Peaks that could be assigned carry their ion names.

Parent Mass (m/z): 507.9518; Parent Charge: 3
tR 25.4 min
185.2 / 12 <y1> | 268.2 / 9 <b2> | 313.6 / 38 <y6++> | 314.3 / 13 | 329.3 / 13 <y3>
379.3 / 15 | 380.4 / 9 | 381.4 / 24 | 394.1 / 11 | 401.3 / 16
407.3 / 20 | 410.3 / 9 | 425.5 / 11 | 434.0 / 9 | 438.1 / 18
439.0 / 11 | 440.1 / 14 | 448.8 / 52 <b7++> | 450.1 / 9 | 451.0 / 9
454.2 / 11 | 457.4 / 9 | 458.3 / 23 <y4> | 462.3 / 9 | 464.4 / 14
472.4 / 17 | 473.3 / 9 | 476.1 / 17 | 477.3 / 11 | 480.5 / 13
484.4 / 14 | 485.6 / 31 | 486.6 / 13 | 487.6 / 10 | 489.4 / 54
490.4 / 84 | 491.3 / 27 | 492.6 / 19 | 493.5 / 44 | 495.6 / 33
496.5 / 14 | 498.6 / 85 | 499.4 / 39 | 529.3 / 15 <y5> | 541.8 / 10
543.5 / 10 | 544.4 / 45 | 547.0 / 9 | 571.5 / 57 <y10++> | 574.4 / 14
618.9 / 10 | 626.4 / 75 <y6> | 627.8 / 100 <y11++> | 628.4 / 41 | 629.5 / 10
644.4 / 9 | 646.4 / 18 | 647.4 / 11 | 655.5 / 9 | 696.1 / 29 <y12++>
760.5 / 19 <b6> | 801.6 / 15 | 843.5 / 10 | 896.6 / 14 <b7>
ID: MK[+8.0142]LHELK[+8.0142]PAEGSR[+10.0083]
Estimated confidence: firm
Calculated monoisotopic mass: 1520.8343 Da
Intensity explained: 31%
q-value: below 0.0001
Protein match: Large ribosomal subunit protein uL15 (rplO, A6QJ73)
Residues: 1-13
Observed mass: 1520.834 Da
Order not fixed by the main ion series: H4-L6, G11-S12

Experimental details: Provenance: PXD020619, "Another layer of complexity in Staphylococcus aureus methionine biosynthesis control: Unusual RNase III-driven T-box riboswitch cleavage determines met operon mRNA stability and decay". The sample was taken from Staphylococcus aureus subsp. aureus str. Newman. Digestion protease: trypsin. Fragmentation was carried out by CID. MS2 resolution: low (0.5 m/z tolerance).